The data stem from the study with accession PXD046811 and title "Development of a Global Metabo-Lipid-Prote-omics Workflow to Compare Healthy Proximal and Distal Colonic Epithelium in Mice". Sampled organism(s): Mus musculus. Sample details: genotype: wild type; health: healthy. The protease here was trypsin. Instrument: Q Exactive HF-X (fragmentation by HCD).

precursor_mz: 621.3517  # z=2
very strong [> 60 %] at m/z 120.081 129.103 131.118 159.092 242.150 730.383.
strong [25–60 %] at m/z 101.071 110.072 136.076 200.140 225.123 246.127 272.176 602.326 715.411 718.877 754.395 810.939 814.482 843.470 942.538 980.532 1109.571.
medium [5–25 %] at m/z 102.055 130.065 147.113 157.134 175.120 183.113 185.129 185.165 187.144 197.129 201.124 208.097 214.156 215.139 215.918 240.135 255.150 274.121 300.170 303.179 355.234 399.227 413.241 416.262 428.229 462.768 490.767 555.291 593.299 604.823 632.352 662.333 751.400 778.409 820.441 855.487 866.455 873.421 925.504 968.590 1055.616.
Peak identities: Imm-Q (101.071) | Imm-E (102.055) | Imm-W (159.092) | y1 (175.120) | a2 (272.176) | b2 (300.170) | y2 (303.179) | internal VLGE (399.227) | internal LGEL (413.241) | y3 (416.262) | b3 (428.229) | y8-H2O²⁺ (462.768) | y5 (602.326) | y6 (715.411) | y7 (814.482) | y8-NH3 (925.504) | y8 (942.538) | y9 (1055.616)
Suggested sequence: WLQVLGELQR
Match confidence: 99%
Modifications: none
Monoisotopic mass: 1240.6928 Da
Precursor mass error: -3.2 ppm
Intensity explained: 27%
Bond coverage: 8 of 9
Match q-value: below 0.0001
From protein: Serine/threonine-protein kinase MRCK gamma (Cdc42bpg, Q80UW5)
Residues: 1056-1065
Observed mass: 1240.689 Da
Order not fixed by the main ion series: G6-E7
Likely also present: LQLALDVEHLGEQIQR/3 at m/z 621.34, with b2 (242.150) | b3 (355.234) | y6 (730.383) | y7 (843.470) | y8 (980.532) | y9 (1109.571)